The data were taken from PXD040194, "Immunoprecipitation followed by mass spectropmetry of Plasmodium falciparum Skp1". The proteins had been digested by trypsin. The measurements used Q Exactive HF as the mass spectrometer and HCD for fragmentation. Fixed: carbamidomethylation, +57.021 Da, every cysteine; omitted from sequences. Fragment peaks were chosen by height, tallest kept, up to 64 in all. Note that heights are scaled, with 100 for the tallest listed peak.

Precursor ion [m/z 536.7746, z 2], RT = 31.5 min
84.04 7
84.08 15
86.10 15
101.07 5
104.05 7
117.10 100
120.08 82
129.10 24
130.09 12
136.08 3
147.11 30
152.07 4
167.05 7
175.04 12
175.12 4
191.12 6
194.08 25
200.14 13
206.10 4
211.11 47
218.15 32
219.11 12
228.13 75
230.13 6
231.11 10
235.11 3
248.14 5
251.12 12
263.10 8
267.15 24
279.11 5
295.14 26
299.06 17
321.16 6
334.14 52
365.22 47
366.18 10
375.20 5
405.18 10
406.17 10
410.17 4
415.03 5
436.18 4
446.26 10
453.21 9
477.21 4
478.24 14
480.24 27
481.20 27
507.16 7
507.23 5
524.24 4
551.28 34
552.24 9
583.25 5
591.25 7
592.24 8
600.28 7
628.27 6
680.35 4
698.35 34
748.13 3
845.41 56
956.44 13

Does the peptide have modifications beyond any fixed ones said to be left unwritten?
No, none.

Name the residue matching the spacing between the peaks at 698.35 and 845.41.
A residue mass of 147.07, that of phenylalanine (F), matches the observed gap of 147.06.

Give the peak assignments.
84.04  immonium Q-NH3
84.08  immonium K-NH3
101.07  immonium Q
120.08  immonium F
129.10  y(1)-H2O
130.09  y(1)-NH3
147.11  y(1)
191.12  int. FA-CO
200.14  a(2)
211.11  b(2)-NH3
218.15  y(2)
219.11  int. FA
228.13  b(2)
235.11  int. DF-CO
263.10  int. DF
267.15  int. FF-CO
295.14  int. FF
334.14  int. FAD
365.22  y(3)
366.18  int. FFA
375.20  b(3)
405.18  int. ADFA
478.24  y(8)-H2O^2
480.24  y(4)
481.20  int. FFAD
551.28  y(5)
698.35  y(6)
845.41  y(7)
956.44  y(8)-NH3

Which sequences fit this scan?
VQFFADFAK, confident

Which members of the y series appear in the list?
y1, y2, y3, y4, y5, y6 and y7.